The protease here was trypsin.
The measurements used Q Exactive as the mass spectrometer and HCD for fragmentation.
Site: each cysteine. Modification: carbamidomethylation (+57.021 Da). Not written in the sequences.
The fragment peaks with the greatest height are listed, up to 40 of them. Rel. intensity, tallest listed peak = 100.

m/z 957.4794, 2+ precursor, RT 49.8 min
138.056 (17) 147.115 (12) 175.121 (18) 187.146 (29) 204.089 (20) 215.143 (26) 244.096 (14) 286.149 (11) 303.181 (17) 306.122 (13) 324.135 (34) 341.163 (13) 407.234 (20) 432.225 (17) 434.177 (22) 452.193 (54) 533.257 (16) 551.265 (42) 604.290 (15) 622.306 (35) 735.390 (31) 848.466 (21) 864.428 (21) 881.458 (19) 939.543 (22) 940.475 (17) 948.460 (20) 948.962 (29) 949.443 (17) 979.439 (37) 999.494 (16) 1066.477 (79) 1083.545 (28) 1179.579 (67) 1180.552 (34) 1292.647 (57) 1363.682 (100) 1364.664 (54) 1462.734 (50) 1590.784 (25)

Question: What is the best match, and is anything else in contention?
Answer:
- EGHQVALLSGEMMVEQR [99%]

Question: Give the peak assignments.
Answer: y12 = 1363.682; y9 = 1066.477; y10 = 1179.579; y11 = 1292.647; b4 = 452.193; y13 = 1462.734; b5 = 551.265; y8 = 979.439; b6 = 622.306; b3 = 324.135; b7 = 735.390; precursor-NH3 2+ = 948.962; y14 = 1590.784; b4-H2O = 434.177; b8 = 848.466; y15 2+ = 864.428; precursor-H2O 2+ = 948.460; y1 = 175.121; y2 = 303.181; y3 = 432.225; b5-H2O = 533.257; b6-H2O = 604.290; b3-H2O = 306.122; y2-NH3 = 286.149

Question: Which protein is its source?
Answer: ATP-dependent RNA helicase DDX19A (DDX19A, Q9NUU7), residues 355 to 371 (other genes whose proteins hold it: 1).